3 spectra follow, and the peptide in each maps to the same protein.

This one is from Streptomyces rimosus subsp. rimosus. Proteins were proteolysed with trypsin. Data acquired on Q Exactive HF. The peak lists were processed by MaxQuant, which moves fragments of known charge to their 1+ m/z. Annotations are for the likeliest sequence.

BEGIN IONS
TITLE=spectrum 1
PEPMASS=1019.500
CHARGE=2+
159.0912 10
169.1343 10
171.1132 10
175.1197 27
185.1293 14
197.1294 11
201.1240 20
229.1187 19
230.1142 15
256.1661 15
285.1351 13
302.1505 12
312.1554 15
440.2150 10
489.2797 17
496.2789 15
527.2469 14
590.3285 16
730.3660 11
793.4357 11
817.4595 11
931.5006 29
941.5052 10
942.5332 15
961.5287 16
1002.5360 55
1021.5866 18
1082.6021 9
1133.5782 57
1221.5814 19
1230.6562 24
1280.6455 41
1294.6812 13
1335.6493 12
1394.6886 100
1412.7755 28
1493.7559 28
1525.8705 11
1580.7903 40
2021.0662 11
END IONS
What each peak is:
  1394.69 y12
  1133.58 y10
  1002.54 y9
  1280.65 y11
  1580.79 y14
  931.50 y8
  1493.76 y13
  175.12 y1
  201.12 a2
  229.12 b2
  489.28 y4
  590.33 y5
  230.11 internal TQ
  312.16 b3-18
  527.25 b5-18
  817.46 y7
  440.22 b4-18
Interpretation: DLTQSVNFMANNLTSQVR 99%

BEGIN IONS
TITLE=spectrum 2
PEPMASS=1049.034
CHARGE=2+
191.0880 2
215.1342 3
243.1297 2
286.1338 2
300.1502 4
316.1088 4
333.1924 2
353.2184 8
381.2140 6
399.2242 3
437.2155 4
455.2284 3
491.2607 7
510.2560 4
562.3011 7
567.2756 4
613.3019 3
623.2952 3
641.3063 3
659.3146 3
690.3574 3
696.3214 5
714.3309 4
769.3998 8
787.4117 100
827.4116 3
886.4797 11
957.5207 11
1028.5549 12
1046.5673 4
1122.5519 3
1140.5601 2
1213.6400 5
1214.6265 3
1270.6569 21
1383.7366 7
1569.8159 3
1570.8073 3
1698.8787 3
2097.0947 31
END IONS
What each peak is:
  787.41 y8
  1270.66 y14
  1028.55 y11
  957.52 y10
  886.48 y9
  769.40 y8-18
  1383.74 y15
  491.26 y4
  562.30 y5
  381.21 b4-18
  1213.64 y13
  696.32 b7-18
  300.15 b3
  510.26 b5-18
  567.28 b6-18
  714.33 b7
  455.23 internal PGAAGT
  1570.81 y17 iso1
  1122.55 b12-18
  399.22 b4
  690.36 y7
  827.41 b8
  1569.82 y17
  1140.56 b12
  333.19 y2
  243.13 b2
Interpretation: EIGVEGELGGQAAVPGAAGTWK 99%

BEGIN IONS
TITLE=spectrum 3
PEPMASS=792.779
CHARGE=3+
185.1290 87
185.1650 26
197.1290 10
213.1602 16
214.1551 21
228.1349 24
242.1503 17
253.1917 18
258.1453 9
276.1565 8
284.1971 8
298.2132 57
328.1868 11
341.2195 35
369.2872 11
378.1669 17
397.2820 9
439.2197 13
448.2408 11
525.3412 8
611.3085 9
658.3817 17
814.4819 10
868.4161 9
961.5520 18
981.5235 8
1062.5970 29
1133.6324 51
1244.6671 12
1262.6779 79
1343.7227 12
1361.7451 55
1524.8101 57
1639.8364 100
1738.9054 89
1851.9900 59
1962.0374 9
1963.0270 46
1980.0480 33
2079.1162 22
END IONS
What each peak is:
  1639.84 y14
  1738.91 y15
  185.13 b2
  1262.68 y11
  1851.99 y16
  1524.81 y13
  298.21 b3
  1361.75 y12
  1133.63 y10
  1963.03 y17-17
  341.22 internal LVQ
  1980.05 y17
  1062.60 y9
  185.17 internal LV-28
  228.13 internal VQ
  2079.12 y18
  214.16 internal QL-28
  961.55 y8
  242.15 internal QL
  378.17 internal VDY
  658.38 y6
  213.16 internal LV
  1244.67 y11-18
  328.19 internal LVD
  369.29 a4
  448.24 y4
  814.48 y7
  258.15 y2-18
  1962.04 y17-18
  397.28 b4
  284.20 internal ALV
  525.34 b5
  276.16 y2
  981.52 y17-18(2+)
Interpretation: IALVQLVDYVEATFRPLTAEK 99%

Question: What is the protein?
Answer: histidine kinase (rcsC, A0ABY3YXY5).